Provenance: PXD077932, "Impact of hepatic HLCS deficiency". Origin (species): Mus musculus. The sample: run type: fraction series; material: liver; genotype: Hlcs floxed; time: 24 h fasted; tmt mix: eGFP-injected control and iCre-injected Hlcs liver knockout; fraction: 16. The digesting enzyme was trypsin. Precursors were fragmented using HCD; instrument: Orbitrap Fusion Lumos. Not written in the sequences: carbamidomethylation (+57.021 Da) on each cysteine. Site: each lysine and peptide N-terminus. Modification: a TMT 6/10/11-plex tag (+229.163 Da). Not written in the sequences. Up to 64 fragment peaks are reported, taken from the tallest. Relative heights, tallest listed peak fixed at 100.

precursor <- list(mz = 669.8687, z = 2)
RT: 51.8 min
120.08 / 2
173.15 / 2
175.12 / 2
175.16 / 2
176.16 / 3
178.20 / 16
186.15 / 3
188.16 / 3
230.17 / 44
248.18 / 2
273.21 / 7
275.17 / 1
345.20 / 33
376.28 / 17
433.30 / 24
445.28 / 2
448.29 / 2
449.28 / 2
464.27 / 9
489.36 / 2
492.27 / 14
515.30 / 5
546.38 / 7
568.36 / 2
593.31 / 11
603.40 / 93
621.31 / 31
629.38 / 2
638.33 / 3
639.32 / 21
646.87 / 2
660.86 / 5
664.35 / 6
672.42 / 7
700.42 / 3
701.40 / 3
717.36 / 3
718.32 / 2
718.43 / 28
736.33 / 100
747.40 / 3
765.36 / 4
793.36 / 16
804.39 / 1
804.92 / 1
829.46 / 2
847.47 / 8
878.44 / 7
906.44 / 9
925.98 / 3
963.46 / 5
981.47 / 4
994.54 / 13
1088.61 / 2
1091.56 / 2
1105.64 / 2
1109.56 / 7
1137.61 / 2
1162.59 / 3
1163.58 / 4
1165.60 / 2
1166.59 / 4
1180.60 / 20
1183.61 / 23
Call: DFEDGIGK
Certainty: confident
Molecular formula: C54[13C]8H97N11[15N]2O19
Explained intensity: 73%
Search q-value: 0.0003
Protein: Carnitine O-palmitoyltransferase 2, mitochondrial (Cpt2, Q3UDA8)
Location: 86-93
Precursor neutral mass: 1337.723 Da
Order taken from the database: none
Matched peaks: 376.28 [y1] | 433.30 [y2] | 546.38 [y3] | 603.40 [y4] | 718.43 [y5] | 847.47 [y6] | 994.54 [y7] | 345.20 [b1] | 492.27 [b2] | 621.31 [b3] | 736.33 [b4] | 793.36 [b5] | 906.44 [b6] | 963.46 [b7] | 700.42 [y5-H2O] | 701.40 [y5-NH3] | 829.46 [y6-H2O] | 718.32 [b4-H2O] | 464.27 [a2] | 593.31 [a3] | 765.36 [a5] | 878.44 [a6] | 660.86 [prec-H2O^2] | 120.08 [immonium F] | 230.17 [intact tag]